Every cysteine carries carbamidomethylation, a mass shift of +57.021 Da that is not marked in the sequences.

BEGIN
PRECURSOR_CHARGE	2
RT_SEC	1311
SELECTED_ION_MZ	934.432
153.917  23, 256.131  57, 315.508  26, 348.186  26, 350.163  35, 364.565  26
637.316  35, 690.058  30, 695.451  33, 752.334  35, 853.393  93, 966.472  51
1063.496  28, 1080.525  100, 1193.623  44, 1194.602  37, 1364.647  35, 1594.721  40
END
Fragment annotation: 348.186 (y3), 637.316 (y6), 752.334 (y7), 853.393 (y8), 966.472 (y9), 1080.525 (y10), 1193.623 (y11), 1364.647 (y13), 1594.721 (y15), 1063.496 (y10-NH3), 256.131 (b3-H2O)
Leading candidate: SSVDDGNINLTDTSTSNK
How sure: 99%
Alternatives: n/a
Modified residues: none
Elemental formula: C73H122N22O35
Bond coverage: 9 of 17
Order not shown by the fragments: S1-V3, G6-N7, T13-T15, S16-K18

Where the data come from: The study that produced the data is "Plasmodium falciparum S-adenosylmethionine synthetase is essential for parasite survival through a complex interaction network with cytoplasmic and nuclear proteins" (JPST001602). Sample details: organism: Plasmodium falciparum; strain: NF54; extract: streptavidin pull-down of biotinylated proteins; method: nanoLC-MS/MS Orbitrap Exploris 480 DDA positive mode. The peptides result from digestion with trypsin. Fragmentation used: HCD.